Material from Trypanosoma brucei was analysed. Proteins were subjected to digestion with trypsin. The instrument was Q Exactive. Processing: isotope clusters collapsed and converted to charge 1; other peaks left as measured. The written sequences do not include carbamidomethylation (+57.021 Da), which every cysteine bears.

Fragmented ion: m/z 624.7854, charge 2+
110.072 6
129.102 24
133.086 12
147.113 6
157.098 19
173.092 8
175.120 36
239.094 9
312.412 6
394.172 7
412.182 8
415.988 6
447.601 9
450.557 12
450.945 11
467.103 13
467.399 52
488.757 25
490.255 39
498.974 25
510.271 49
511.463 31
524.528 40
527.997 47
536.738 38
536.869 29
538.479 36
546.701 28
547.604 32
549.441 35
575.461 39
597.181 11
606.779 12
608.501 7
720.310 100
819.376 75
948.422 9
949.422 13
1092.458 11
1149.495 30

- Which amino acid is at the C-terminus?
  Arginine (R).

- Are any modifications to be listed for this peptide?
  Modifications to report: none.

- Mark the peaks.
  {"175.120": "y1 +R", "720.310": "y5", "819.376": "y6 +V", "948.422": "y7 +E", "1092.458": "y9 +GS", "1149.495": "y10 +G", "157.098": "b2 +VG", "412.182": "b5-H2O", "129.102": "a2"}

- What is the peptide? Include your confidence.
    VGGSEVCQQER (firm, 99%)

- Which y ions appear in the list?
  y1, y5, y6, y7, y9 and y10.

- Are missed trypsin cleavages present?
  Zero missed sites.

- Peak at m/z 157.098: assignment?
  m/z 157.098: b2, the first 2 residues (VG), charge 1+.